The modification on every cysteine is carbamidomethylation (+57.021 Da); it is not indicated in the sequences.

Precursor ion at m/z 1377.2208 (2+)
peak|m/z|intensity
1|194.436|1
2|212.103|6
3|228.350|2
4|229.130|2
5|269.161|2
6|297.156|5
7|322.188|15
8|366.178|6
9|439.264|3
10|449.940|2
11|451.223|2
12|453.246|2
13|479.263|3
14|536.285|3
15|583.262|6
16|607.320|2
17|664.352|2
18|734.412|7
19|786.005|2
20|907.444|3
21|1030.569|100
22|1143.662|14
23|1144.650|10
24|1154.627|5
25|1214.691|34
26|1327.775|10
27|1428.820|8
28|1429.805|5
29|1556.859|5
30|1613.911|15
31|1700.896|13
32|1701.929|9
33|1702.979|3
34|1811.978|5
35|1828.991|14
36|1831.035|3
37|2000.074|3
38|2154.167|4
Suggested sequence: GGFGAGPGPGGLQSGQTIALPAQGLIEFR
Certainty: 90%
Not ruled out: none
Mods: none; Intensity explained: 75%; Bond coverage: 9 of 28; From protein: Transcriptional regulator protein Pur-beta (PURB, Q96QR8); Protein positions: 155-183; Measured neutral mass: 2752.427 Da; Specificity: one end was not made by the enzyme; Order taken from the database: G1-L12, Q13-S14, G15-Q16, P21-Q23, G24-E27, F28-R29
Peak annotations:
GPG internal: 212.103
PAQ internal: 297.156
y2: 322.188
PGPGG internal: 366.178
PGGLQ internal: 453.246
PGPGGL internal: 479.263
b8-H2O: 583.262
y6: 734.412
b12-H2O: 907.444
y9: 1030.569
y10: 1143.662
y11: 1214.691
y12: 1327.775
y13: 1428.820
y15: 1613.911
y17-NH3: 1811.978
y17: 1828.991

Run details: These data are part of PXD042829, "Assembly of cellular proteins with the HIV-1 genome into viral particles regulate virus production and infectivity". This sample is of Homo sapiens origin. Recorded for this sample: strain: Jurkat Flp-In T-REx; material: GFP-trap immunoprecipitate from cell lysate. The digest was prepared with trypsin. The instrument used was Q Exactive. Note that fragments of known charge are reported as if singly charged.